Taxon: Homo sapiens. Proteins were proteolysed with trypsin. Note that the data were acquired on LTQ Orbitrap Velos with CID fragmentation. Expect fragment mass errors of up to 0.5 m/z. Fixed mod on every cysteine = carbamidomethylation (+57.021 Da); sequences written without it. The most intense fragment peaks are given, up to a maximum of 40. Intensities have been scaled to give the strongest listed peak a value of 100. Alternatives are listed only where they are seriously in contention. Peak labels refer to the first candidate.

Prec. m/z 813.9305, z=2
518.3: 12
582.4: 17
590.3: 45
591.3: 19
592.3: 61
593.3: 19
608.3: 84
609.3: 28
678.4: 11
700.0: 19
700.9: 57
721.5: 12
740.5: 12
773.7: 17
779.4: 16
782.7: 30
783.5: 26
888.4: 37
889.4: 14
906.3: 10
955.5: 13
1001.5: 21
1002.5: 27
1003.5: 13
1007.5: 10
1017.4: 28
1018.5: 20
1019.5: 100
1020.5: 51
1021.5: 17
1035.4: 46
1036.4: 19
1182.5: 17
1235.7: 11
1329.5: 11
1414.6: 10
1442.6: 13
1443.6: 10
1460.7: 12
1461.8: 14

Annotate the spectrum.
592.3 -> y4, 1019.5 -> y8, 1235.7 -> y10, 1460.7 -> y12, 608.3 -> b5, 1035.4 -> b9, 518.3 -> b9++, 1182.5 -> b10, 1329.5 -> b11, 1442.6 -> b12, 1001.5 -> y8-H2O, 1002.5 -> y8-NH3, 590.3 -> b5-H2O, 888.4 -> b8-H2O, 1017.4 -> b9-H2O, 593.3 -> y4 13C, 609.3 -> b5 13C, 1003.5 -> y8-NH3 13C, 1020.5 -> y8 13C, 1036.4 -> b9 13C, 1443.6 -> b12 13C

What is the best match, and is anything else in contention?
R(+10)PQTDQAVEFFIR(+10) (almost certain)